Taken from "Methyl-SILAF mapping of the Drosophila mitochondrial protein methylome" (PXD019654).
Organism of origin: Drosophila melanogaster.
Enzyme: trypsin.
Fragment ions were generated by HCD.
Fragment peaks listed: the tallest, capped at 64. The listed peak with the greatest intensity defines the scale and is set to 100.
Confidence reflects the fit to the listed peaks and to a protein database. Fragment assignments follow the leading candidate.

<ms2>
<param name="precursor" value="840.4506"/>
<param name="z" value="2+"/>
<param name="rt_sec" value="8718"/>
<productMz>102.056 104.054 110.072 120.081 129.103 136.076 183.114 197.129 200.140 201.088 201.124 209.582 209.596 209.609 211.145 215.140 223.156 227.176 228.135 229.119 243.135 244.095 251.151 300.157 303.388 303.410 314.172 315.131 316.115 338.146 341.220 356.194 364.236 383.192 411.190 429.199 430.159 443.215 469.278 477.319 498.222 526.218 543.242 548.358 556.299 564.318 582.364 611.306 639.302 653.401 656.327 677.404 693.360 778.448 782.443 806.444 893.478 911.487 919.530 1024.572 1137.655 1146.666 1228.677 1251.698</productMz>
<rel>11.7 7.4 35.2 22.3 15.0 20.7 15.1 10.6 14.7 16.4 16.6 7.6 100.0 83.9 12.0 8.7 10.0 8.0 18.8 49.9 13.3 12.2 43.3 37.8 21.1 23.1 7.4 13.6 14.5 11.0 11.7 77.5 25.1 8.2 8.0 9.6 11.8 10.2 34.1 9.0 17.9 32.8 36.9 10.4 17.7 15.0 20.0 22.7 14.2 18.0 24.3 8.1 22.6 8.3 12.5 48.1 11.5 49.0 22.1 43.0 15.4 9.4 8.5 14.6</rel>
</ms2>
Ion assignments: y3 at 356.194, b2 at 229.119, y8 at 911.487, int. IH at 251.151, y9 at 1024.572, b3 at 300.157, b5 at 543.242, H immonium at 110.072, y4 at 469.278, b5-NH3 at 526.218, int. IIH at 364.236, b6 at 656.327, y5 at 582.364, int. NL at 228.135, y6 at 653.401, a2 at 201.124, int. AE at 201.088, y10 at 1137.655, int. NL-CO at 200.140, y11 at 1251.698, int. DAE at 316.115, b6-NH3 at 639.302, int. AEN at 315.131, int. LE at 243.135, y7 at 782.443, int. EN at 244.095, int. DAEN at 430.159, E immonium at 102.056, int. NLL at 341.220, y8-H2O at 893.478, int. LEEA at 443.215, int. IH-CO at 223.156, b4 at 429.199, int. IIHI at 477.319, int. LE-CO at 215.140, int. LL at 227.176, b4-H2O at 411.190, int. EAI at 314.172
Assignment: IDAENLLEEAIIHIS [firm]
Molecular formula: C74H122N18O26
Theoretical neutral mass: 1678.8778 Da
Explained intensity: 59%
Bonds covered: 11 of 14
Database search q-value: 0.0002
Organism: Drosophila melanogaster
Measured neutral mass: 1678.887 Da
Peptide ends: one end was not made by the enzyme
Stretches of unproven order: I1-D2, H13-S15